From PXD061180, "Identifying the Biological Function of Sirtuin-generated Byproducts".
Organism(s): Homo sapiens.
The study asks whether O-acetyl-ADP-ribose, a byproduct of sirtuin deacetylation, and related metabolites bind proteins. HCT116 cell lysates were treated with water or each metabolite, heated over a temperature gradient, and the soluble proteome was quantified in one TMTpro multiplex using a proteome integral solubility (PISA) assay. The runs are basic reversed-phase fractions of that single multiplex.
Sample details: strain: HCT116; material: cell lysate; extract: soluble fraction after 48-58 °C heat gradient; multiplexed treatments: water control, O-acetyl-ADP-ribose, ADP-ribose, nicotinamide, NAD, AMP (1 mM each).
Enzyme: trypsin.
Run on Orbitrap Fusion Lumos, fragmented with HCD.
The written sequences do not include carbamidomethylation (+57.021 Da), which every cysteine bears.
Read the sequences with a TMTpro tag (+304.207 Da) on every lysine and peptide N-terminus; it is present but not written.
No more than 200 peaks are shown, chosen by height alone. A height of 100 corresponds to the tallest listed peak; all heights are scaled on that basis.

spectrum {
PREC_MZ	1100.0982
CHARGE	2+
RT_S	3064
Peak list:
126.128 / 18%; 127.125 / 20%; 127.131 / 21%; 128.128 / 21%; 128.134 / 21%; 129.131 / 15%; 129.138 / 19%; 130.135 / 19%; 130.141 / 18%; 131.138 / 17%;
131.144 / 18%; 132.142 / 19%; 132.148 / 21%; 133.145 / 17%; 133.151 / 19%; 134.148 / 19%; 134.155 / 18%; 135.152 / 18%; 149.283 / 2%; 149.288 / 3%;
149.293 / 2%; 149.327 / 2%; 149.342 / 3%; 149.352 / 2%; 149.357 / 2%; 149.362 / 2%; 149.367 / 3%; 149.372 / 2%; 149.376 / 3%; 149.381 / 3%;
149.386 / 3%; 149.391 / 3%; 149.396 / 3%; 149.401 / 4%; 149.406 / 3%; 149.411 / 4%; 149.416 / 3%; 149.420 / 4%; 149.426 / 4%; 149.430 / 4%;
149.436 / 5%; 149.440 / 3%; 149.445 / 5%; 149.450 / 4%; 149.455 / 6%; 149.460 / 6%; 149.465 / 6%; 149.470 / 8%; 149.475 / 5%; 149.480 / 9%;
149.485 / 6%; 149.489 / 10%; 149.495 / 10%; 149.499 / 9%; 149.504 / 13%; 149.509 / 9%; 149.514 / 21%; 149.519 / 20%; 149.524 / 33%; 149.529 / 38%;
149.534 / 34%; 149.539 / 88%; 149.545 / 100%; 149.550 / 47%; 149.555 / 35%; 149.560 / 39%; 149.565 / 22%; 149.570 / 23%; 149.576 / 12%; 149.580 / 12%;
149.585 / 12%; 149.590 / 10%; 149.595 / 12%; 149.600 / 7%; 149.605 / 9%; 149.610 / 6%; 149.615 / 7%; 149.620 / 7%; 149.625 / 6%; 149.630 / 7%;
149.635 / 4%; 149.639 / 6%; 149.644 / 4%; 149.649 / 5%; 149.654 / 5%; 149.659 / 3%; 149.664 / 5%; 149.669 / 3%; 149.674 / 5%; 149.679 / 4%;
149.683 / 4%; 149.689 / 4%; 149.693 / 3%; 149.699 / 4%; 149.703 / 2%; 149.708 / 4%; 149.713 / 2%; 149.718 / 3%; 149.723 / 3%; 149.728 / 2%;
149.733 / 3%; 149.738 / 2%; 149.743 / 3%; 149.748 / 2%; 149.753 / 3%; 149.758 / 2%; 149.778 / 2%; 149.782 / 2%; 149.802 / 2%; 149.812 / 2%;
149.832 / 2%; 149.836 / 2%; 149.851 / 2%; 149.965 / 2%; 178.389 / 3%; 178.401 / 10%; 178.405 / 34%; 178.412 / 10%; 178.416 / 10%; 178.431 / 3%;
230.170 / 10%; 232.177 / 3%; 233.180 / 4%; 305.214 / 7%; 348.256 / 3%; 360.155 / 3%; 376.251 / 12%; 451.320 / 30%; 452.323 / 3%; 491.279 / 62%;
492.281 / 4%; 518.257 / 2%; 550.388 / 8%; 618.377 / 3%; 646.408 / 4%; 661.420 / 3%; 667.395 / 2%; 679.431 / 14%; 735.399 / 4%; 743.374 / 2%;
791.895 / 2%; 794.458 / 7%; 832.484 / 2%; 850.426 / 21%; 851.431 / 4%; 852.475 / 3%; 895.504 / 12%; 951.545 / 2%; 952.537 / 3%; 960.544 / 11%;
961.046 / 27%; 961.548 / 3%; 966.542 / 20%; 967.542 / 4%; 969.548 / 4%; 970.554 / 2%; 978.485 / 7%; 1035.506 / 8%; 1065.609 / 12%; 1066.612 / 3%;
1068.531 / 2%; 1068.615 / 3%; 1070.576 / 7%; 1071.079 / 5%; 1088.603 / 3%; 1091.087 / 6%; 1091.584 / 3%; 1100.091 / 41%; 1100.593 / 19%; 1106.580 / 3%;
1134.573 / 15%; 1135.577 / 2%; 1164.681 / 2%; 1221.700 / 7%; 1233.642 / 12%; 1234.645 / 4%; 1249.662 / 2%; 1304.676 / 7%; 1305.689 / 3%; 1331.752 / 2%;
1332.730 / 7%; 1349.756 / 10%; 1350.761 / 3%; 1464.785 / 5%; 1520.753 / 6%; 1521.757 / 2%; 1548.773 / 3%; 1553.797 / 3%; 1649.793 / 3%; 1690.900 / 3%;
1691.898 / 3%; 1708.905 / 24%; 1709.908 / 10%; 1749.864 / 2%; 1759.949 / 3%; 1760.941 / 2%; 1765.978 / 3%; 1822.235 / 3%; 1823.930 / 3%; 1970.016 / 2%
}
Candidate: ADPFDQGVVATDEVK
Assignment confidence: 99%
Bond coverage: 13 of 14
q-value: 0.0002
Source protein: Zinc finger protein 618 (ZNF618, Q5T7W0)
Location: 225-239
Protein's organism: Homo sapiens
Measured neutral mass: 2198.182 Da
Order taken from the database: P3-F4
Explained peaks: reporter ion (126.13), reporter ion (127.13), reporter ion (127.13), reporter ion (128.13), reporter ion (128.13), reporter ion (129.13), reporter ion (129.14), reporter ion (130.14), reporter ion (130.14), reporter ion (131.14), reporter ion (131.14), reporter ion (132.14), reporter ion (132.15), reporter ion (133.15), reporter ion (133.15), reporter ion (134.15), reporter ion (134.16), reporter ion (135.15), whole tag (305.21), a1 (348.26), internal DPF (360.16), b1 (376.25), y1 (451.32), y1 M+1 (452.32), b2 (491.28), b2 M+1 (492.28), y2 (550.39), y3-H2O (661.42), y3 (679.43), b4 (735.40), y4 (794.46), b5 (850.43), b5 M+1 (851.43), y5 (895.50), y6 (966.54), y6 M+1 (967.54), b6 (978.49), b7 (1035.51), y7 (1065.61), y7 M+1 (1066.61), p-H2O²⁺ (1091.09), p-H2O²⁺ M+1 (1091.58), p²⁺ (1100.09), p²⁺ M+1 (1100.59), a8 (1106.58), b8 (1134.57), b8 M+1 (1135.58), y8 (1164.68), y9 (1221.70), b9 (1233.64), b9 M+1 (1234.65), b10 (1304.68), b10 M+1 (1305.69), y10-H2O (1331.75), y10-NH3 (1332.73), y10 (1349.76), y10 M+1 (1350.76), y11 (1464.79), b12 (1520.75), b12 M+1 (1521.76), b13 (1649.79), y13-H2O (1690.90), y13-H2O M+1 (1691.90), y13 (1708.91), y13 M+1 (1709.91), y14 (1823.93)